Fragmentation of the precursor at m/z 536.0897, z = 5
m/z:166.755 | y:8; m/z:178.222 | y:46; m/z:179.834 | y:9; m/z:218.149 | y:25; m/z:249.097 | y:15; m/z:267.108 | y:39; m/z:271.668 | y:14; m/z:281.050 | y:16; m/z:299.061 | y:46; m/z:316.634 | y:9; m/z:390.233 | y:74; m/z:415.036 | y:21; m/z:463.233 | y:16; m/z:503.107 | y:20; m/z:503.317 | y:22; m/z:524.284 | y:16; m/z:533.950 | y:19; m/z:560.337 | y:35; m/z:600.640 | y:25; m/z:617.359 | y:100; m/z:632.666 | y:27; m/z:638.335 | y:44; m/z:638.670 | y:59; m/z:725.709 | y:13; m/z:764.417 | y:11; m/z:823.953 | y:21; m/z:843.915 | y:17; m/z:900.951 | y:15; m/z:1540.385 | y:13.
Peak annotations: 218.149 is y2, 390.233 is y4, 503.317 is y5, 560.337 is y6, 617.359 is y7, 267.108 is b2, 638.335 is b19 3+, 271.668 is y6-H2O 2+, 249.097 is b2-H2O, 638.670 is b19 3+ isotope
Assignment: (+42.01)-SHPGATASDRHKVVIIGSGFGGLTAAK
Posterior probability: 90%
Formula: C117H190N36O36
Backbone bonds with an ion: 7 of 26
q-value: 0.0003
Protein: NADH:ubiquinone reductase (non-electrogenic) (ndh, A0QYD6)
Location: 2-28
Organism: Mycolicibacterium smegmatis
Residues whose order the peaks leave open: S1-H2, P3-G19, T24-A25, A26-K27

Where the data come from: Sample organism: Mycolicibacterium smegmatis. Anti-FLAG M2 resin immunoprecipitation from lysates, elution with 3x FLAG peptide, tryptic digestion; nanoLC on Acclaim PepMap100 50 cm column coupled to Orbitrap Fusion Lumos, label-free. Digestion enzyme: trypsin. MS/MS on Orbitrap Fusion Lumos, fragmentation by HCD.